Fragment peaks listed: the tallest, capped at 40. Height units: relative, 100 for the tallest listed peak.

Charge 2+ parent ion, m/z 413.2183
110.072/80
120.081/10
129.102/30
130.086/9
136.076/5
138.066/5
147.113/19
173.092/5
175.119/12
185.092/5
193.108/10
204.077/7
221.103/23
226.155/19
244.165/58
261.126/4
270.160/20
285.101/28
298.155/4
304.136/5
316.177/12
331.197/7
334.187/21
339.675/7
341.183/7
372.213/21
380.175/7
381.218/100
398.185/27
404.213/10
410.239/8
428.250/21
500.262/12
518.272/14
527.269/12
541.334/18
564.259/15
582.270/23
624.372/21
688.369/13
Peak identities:
- 147.113: y1
- 244.165: y2
- 331.197: y3
- 428.250: y4
- 541.334: y5
- 688.369: y6
- 285.101: b2
- 398.185: b3
- 582.270: b5
- 129.102: y1-H2O
- 130.086: y1-NH3
- 226.155: y2-H2O
- 410.239: y4-H2O
- 624.372: y6-CH4SO
- 221.103: b2-CH4SO
- 334.187: b3-CH4SO
- 380.175: b3-H2O
- 518.272: b5-CH4SO
- 564.259: b5-H2O
- 381.218: parent-CH4SO^2
- 404.213: parent-H2O^2
- 185.092: internal PS
- 261.126: internal M[Oxidation]I
- 110.072: immonium H
Assignment: HM[Oxidation]IPSPK 0.99
Mods: oxidation on M2
Elemental formula: C36H60N10O10S
Monoisotopic mass: 824.4215 Da
Share of listed intensity explained: 79%
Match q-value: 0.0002
Protein: 2,3-bisphosphoglycerate-independent phosphoglycerate mutase (A0A0F7SGI1)
Protein positions: 355-361
Organism: Phaffia rhodozyma
Neutral mass: 824.422 Da
Order not fixed by the main ion series: none

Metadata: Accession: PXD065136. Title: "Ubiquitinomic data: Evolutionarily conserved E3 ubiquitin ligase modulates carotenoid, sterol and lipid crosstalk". Origin (species): Phaffia rhodozyma. Experimental condition: strain: CBS 6938; material: cells; time: 12 h culture; extract: K-ε-GG ubiquitin remnant peptide enrichment. Enzyme: trypsin. Precursors were fragmented using HCD; instrument: Q Exactive HF-X.